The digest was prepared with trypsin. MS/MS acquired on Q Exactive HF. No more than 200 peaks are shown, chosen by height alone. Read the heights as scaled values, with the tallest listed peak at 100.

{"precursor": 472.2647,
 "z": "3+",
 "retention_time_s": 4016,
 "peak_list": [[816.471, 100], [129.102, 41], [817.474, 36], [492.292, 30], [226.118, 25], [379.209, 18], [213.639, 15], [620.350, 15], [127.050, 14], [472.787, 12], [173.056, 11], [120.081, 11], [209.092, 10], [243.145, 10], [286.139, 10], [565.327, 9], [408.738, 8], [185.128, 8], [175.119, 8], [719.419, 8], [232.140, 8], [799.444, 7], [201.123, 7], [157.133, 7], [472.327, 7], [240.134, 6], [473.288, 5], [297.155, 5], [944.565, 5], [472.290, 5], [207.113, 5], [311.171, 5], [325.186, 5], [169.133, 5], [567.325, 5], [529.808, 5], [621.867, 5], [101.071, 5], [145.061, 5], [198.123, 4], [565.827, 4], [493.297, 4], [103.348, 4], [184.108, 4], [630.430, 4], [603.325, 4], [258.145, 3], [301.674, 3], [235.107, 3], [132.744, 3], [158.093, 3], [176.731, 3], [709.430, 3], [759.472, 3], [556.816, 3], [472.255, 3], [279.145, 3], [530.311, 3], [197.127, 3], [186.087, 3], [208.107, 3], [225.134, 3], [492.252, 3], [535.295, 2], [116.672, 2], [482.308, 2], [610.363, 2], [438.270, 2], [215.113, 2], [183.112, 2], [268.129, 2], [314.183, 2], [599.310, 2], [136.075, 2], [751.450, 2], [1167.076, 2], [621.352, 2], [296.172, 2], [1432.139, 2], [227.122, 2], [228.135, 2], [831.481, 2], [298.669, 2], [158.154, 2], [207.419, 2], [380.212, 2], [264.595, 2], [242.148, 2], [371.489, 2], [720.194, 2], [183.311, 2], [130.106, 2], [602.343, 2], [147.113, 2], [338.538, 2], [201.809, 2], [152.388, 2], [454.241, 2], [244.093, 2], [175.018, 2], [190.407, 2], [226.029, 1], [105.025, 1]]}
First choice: GDLANKPVQLFGR [0.99]
Modifications: none; Chemical formula: C63H103N19O18; Share of listed intensity explained: 59%; Cleavages seen: 11 of 12; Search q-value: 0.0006; Precursor neutral mass: 1413.772 Da
Peak labels:
101.071: immonium Q
120.081: immonium F
145.061: a2
157.133: int. LA-28
158.093: y1-17
169.133: int. PV-28
173.056: b2
175.119: y1
185.128: int. LA
186.087: int. AN
197.127: int. PV
215.113: y2-17
228.135: int. VQ
232.140: y2
242.148: int. QL
243.145: int. NK
258.145: a3
268.129: b3-18
286.139: b3
314.183: int. ANK
325.186: int. PVQ
379.209: y3
380.212: y3 M+1
408.738: y7^2+
438.270: int. PVQL
492.292: y4
493.297: y4 M+1
529.808: y9^2+
530.311: y9^2+ M+1
556.816: y10-17^2+
565.327: y10^2+
565.827: y10^2+ M+1
599.310: b6
603.325: y5-17
620.350: y5
621.352: y5 M+1
621.867: y11^2+
719.419: y6
799.444: y7-17
816.471: y7
817.474: y7 M+1
944.565: y8